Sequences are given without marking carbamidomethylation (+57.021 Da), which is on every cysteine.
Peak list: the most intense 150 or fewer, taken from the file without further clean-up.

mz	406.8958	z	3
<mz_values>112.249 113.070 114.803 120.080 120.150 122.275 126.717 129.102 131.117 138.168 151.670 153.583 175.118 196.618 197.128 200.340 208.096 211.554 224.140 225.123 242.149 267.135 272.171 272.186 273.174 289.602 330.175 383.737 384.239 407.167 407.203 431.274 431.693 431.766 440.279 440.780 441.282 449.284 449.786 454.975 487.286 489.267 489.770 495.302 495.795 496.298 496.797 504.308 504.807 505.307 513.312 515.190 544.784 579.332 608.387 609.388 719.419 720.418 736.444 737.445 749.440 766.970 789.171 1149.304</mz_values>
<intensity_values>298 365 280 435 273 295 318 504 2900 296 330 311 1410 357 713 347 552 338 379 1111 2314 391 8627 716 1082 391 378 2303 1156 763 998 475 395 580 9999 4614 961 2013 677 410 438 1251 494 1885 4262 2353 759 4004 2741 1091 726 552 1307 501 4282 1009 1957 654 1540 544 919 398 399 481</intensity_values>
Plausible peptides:
  LQLGLRVS(ph)PR (confidence 0.98)
Modified residues: phosphorylation on S8 | Formula: C50H92N17O16P | Monoisotopic mass: 1217.6646 Da | Mass error: +0.8 ppm | Share of listed intensity explained: 47% | Bonds covered: 3 of 9 | Stretches of unproven order: L1-Q2, L3-S8
Fragment ions: y1 (175.118), b2-H2O (224.140), b2-NH3 (225.123), b2 (242.149), y2 (272.171), y2 M+1 (273.174), y7-H3PO4^2+ (383.737), y7-H3PO4^2+ M+1 (384.239), y4-H3PO4 (440.279), y4-H3PO4 M+1 (441.282), y8^2+ (489.267), y8^2+ M+1 (489.770), y9-H3PO4^2+ (504.308), y9-H3PO4^2+ M+1 (504.807), y9-H3PO4^2+ M+2 (505.307), y9-NH3^2+ (544.784)

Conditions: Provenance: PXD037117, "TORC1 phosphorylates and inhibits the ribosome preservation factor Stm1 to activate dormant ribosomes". The study covers Saccharomyces cerevisiae and Homo sapiens. Sample conditions: extract: phosphopeptides (Fe(III)-IMAC enrichment). Instrument = Orbitrap Fusion Lumos.